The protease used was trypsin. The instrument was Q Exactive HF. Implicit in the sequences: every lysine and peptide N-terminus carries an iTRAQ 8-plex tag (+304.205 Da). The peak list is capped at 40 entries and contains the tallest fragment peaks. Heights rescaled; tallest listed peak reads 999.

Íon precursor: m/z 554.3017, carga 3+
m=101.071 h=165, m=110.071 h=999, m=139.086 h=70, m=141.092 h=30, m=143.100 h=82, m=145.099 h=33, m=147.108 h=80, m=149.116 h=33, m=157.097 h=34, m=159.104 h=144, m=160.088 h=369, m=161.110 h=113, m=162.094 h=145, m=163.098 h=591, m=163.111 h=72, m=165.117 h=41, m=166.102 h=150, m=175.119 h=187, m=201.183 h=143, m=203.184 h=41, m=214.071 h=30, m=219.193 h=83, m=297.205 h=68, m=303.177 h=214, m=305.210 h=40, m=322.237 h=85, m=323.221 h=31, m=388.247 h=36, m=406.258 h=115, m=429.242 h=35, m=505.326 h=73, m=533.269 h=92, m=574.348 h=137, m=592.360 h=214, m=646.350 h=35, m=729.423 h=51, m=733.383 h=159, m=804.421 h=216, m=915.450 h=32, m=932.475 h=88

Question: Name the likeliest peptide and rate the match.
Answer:
  TVSHQASLTEQR [almost certain, 99%]

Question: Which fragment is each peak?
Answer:
- y1, 175.119
- y2, 303.177
- y4, 533.269
- y5, 646.350
- y6, 733.383
- y7, 804.421
- y8, 932.475
- b1, 406.258
- b2, 505.326
- b3, 592.360
- b4, 729.423
- b5²⁺, 429.242
- y8-NH3, 915.450
- b3-H2O, 574.348
- imm Q, 101.071
- imm H, 110.071
- tag ion, 305.210

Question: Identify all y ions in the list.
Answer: y1, y2, y4, y5, y6, y7 and y8.

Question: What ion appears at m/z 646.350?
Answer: m/z 646.350: y5, the last 5 residues (LTEQR), charge 1+.

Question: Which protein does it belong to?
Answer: Rap1 GTPase-GDP dissociation stimulator 1 (A0A3Q1G6N1), residues 591 to 602; the same sequence is also encoded elsewhere (other genes: 2).